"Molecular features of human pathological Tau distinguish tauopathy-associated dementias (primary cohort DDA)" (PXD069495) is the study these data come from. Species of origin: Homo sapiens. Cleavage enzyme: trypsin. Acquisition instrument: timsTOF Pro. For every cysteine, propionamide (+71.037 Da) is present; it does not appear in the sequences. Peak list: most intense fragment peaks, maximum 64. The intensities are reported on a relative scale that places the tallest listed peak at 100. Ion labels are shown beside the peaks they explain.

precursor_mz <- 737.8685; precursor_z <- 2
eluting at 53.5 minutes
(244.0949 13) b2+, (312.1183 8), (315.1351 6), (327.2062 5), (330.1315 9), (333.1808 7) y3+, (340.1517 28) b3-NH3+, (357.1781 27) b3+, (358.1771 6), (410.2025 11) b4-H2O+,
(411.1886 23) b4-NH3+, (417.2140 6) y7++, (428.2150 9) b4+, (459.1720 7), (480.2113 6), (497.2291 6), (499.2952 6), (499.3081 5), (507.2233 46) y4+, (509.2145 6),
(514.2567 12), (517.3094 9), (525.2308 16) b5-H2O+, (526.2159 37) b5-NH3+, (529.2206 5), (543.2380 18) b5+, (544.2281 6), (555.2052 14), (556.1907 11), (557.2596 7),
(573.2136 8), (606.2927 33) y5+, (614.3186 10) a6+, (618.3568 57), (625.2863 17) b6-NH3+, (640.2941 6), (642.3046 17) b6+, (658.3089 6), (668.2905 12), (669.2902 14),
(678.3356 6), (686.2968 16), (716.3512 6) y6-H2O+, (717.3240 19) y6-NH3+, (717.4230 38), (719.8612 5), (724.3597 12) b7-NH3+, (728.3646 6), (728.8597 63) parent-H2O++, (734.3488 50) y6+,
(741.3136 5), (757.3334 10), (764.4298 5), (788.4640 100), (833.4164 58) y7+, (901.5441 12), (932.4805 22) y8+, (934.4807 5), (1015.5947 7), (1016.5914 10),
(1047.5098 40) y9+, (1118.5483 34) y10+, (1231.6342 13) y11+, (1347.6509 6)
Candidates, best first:
1. QDLADVVQVCEGK, probability 99%
Theoretical neutral mass: 1473.7133 Da
Error: +6.2 ppm
Explained intensity: 58%